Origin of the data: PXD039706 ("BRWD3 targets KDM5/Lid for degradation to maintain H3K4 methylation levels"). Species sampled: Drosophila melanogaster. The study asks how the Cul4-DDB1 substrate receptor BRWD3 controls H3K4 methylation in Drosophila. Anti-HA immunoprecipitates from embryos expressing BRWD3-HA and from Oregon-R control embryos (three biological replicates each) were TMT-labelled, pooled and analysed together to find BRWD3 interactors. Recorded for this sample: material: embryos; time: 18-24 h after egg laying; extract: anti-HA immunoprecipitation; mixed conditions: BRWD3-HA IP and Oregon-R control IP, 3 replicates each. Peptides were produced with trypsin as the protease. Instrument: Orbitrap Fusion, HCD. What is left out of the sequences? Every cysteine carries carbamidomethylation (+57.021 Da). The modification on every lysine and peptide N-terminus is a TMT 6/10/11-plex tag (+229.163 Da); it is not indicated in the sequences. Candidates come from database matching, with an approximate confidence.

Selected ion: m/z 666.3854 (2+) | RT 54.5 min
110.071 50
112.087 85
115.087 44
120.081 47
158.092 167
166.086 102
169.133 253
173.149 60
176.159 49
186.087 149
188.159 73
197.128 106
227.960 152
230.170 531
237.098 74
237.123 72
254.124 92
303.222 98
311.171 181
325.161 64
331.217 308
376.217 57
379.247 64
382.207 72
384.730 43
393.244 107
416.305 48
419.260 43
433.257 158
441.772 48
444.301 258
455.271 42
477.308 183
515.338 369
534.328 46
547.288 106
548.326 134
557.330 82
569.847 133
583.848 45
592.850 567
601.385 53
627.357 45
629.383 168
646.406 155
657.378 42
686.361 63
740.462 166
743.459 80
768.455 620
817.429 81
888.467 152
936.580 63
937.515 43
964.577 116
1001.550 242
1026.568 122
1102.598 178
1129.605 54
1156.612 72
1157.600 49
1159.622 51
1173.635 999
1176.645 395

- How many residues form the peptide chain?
  The peptide has 10 residues.

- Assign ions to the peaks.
  166.09: y1
237.12: y2
547.29: y5
817.43: y7
888.47: y8
1001.55: y9
331.22: b1
444.30: b2
515.34: b3
629.38: b4
393.24: b5^2
441.77: b6^2
548.33: b8^2
583.85: b9^2
686.36: y6-NH3
768.46: b5-NH3
384.73: b5-NH3^2
433.26: b6-NH3^2
964.58: b7-NH3
303.22: a1
416.31: a2
601.39: a4
657.38: precursor-H2O^2
311.17: int(PVN)
382.21: int(PVNA)
455.27: int(IANR)
112.09: imm. R-NH3
120.08: imm. F
230.17: whole tag

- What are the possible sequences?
  TIANRPVNAF (confidence 0.99)

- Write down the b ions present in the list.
  b1, b2, b3, b4, b5, b6, b8 and b9.